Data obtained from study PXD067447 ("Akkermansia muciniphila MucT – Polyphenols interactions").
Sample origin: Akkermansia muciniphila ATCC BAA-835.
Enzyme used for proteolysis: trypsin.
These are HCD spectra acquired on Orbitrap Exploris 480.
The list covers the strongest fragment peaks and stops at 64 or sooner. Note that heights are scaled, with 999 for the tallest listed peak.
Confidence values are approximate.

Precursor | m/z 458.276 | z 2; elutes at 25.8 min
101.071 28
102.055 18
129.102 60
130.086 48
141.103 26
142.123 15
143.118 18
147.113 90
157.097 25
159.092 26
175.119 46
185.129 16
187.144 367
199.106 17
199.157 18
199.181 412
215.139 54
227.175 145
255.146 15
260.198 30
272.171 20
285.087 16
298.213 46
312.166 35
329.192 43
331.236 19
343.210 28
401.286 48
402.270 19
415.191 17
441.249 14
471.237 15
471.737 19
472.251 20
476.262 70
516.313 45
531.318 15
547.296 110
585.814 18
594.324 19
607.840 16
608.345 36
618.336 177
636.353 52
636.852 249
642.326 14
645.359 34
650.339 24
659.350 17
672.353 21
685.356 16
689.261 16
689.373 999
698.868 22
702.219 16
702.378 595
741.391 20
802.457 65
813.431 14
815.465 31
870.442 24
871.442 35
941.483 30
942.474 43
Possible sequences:
#1 LIAAAFGPR (0.50)
#2 LLAAAFGPR (0.50)
These differ only by I and L, which have the same mass.
Observed mass: 914.537 Da
Assignments, assuming the first:
175.119: y1
272.171: y2
329.192: y3
476.262: y4
547.296: y5
618.336: y6
689.373: y7
802.457: y8
227.175: b2
298.213: b3
255.146: y2-NH3
312.166: y3-NH3
672.353: y7-NH3
199.181: a2
185.129: IA internal
Another precursor seems to contribute: VGALRDEVEAAIK, 3+, precursor 457.59. Ions: y1 147.113, b2 157.097, y2 260.198, y3 331.236, y4 402.270, y5 531.318, b7 741.391